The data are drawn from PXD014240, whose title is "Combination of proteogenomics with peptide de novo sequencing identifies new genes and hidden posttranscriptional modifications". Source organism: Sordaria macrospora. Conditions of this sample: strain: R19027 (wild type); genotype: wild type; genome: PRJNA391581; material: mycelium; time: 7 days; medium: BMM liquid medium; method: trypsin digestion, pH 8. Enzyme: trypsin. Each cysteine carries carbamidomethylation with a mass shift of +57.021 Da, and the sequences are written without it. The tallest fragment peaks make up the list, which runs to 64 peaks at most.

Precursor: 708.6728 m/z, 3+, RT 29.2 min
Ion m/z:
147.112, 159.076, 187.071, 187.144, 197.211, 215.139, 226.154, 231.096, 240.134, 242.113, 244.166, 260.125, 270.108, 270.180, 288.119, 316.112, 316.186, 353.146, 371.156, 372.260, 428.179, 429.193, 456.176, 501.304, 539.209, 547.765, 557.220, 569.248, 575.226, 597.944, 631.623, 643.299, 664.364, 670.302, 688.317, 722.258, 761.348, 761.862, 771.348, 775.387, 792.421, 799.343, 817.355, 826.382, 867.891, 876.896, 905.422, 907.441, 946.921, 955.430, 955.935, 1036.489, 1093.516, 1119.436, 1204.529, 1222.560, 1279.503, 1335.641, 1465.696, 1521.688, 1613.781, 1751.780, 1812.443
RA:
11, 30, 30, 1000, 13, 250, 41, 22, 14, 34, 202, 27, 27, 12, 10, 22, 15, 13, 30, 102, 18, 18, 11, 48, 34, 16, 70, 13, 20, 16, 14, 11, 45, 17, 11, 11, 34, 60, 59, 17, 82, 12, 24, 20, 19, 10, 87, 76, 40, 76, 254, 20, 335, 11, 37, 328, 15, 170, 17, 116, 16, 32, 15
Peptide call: TLTGTEGEIEGEDQYEKPK
Chance of being right: 0.99
Formula: C90H142N22O37
Precursor mass error: +2.8 ppm
Bonds covered: 15 of 18
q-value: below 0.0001
From protein: Autophagy-related protein 27 (SMACR_07783, A0A8S8ZI10)
Taxon: Sordaria macrospora
Precursor neutral mass: 2122.997 Da
Annotated peaks:
147.112 y1
159.076 internal-TG
187.071 internal-EG
187.144 a2
215.139 b2
226.154 y2-H2O
231.096 internal-TE
242.113 internal-TGT-H2O
244.166 y2
260.125 internal-TGT
270.108 internal-GTE-H2O
288.119 internal-GTE
316.112 internal-EGE
316.186 b3
372.260 y3
429.193 internal-EGEI
501.304 y4
664.364 y5
761.348 y13²⁺
771.348 b8-H2O
775.387 y6-NH3
792.421 y6
817.355 y14-NH3²⁺
867.891 y15-NH3²⁺
907.441 y7
946.921 y17-NH3²⁺
955.430 y17²⁺
1036.489 y8
1093.516 y9
1204.529 y10-H2O
1222.560 y10
1335.641 y11
1521.688 y13
1751.780 y15